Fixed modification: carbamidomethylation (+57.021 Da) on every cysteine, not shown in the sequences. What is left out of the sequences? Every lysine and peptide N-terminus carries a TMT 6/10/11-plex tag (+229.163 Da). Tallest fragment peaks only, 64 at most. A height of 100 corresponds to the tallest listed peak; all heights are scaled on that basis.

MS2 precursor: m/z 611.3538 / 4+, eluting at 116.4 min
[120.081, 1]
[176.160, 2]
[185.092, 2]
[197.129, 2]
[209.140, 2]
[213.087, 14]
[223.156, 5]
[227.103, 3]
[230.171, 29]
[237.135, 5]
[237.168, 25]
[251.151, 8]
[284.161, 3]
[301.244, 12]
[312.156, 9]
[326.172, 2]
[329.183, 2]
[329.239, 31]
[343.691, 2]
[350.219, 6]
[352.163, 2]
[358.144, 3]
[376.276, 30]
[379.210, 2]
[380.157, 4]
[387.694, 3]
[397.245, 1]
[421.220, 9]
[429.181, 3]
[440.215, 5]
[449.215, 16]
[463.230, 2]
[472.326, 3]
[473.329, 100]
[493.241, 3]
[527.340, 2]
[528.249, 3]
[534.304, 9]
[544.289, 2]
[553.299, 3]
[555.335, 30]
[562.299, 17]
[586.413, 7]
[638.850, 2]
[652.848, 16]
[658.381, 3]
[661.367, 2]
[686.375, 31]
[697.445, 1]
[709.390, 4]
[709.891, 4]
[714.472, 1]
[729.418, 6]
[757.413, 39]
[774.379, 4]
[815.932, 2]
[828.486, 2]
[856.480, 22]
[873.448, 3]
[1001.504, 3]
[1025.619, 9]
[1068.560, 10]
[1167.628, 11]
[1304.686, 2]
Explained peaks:
- 185.092: int(PD-CO)
- 197.129: int(VP)
- 209.140: int(VH-CO)
- 213.087: int(PD)
- 223.156: int(HL-CO)
- 227.103: int(PE)
- 230.171: intact tag
- 237.135: int(VH)
- 237.168: y2++
- 251.151: int(HL)
- 301.244: a1+
- 312.156: int(VPD)
- 326.172: int(LPD)
- 329.239: b1+
- 350.219: int(VHL)
- 352.163: int(DVH)
- 358.144: int(PEM)
- 376.276: y1+
- 429.181: int(PEMA)
- 440.215: int(PDVQ)
- 449.215: int(PDVH)
- 463.230: int(HLPD)
- 473.329: y2+
- 527.340: a3+
- 528.249: int(PEMAV)
- 553.299: int(PDVQL)
- 555.335: b3+
- 562.299: int(PDVHL)
- 586.413: y3+
- 652.848: b10++
- 658.381: a4+
- 686.375: b4+
- 697.445: y4-NH3+
- 709.390: b11++
- 709.891: b11++ isotope
- 714.472: y4+
- 729.418: a5+
- 757.413: b5+
- 828.486: a6+
- 856.480: b6+
- 1025.619: y7+
- 1068.560: b8+
- 1167.628: b9+
- 1304.686: b10+
First choice: VPEMAVPDVHLPDVQLPK
Certainty: 99%
Modified residues: only the fixed ones
Calculated mass: 2441.3758 Da
Share of listed intensity explained: 90%
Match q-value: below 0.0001
From protein: Periaxin (Prx, O55103)
Protein's organism: Mus musculus

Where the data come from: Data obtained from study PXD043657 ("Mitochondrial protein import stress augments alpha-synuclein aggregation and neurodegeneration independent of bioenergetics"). The biological material was derived from Mus musculus. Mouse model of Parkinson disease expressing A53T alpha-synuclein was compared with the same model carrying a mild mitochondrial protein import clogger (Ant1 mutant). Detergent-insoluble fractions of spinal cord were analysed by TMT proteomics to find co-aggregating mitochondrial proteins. Recorded for this sample: material: spinal cord, Triton X-100 insoluble fraction; extract: 0.5% Triton X-100 insoluble fraction. Proteins were digested with trypsin. Spectra were acquired on Orbitrap Fusion Lumos.